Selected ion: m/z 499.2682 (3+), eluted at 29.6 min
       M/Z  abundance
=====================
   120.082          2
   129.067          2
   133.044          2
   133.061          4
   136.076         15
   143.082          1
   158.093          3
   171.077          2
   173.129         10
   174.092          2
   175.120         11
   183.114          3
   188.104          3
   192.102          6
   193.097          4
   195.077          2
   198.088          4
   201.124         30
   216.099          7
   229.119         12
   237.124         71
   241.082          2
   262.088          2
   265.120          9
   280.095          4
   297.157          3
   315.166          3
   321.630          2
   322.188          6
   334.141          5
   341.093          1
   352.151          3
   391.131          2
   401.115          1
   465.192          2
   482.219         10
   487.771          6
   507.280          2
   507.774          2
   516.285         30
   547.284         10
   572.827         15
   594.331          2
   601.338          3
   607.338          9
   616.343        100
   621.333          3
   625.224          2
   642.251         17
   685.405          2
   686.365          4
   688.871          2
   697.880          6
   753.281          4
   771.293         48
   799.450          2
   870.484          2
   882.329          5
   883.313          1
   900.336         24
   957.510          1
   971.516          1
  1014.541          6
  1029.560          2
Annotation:
| m/z | ion |
|---|---|
| 175.120 | y1 +R |
| 547.284 | y5 |
| 487.771 | y9 2+ |
| 516.285 | y10 2+ +G |
| 572.827 | y11 2+ +L |
| 616.343 | y12 2+ +S |
| 697.880 | y13 2+ +Y |
| 265.120 | b2 +TY |
| 352.151 | b3 +S |
| 158.093 | y1-NH3 |
| 686.365 | y6-NH3 |
| 799.450 | y7-NH3 |
| 870.484 | y8-NH3 |
| 957.510 | y9-NH3 |
| 1014.541 | y10-NH3 |
| 507.280 | y10-H2O 2+ |
| 507.774 | y10-NH3 2+ |
| 607.338 | y12-H2O 2+ |
| 688.871 | y13-H2O 2+ |
| 334.141 | b3-H2O |
| 237.124 | a2 |
| 173.129 | internal-SL-CO |
| 183.114 | internal-SL-H2O |
| 198.088 | internal-GSA-H2O |
| 201.124 | internal-SL |
| 216.099 | internal-GSA |
| 136.076 | imm Y |
Match: TYSLGSALRPSTSR (firm)
Modifications: none; Error: +2.5 ppm; Explained intensity: 65%; Backbone bonds with an ion: 7 of 13; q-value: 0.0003; From protein: Vimentin (VIM, P08670); Residues: 37-50; Observed mass: 1494.783 Da; Order taken from the database: S6-R9, P10-S13

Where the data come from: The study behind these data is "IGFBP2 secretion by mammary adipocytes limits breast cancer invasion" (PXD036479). Species sampled: Homo sapiens. Conditions of this sample: material: conditioned medium; extract: GFP-trap immunoprecipitation after DTBP cross-linking. The enzyme used for digestion was trypsin. The instrument in this experiment was Q Exactive HF; ions were fragmented by HCD.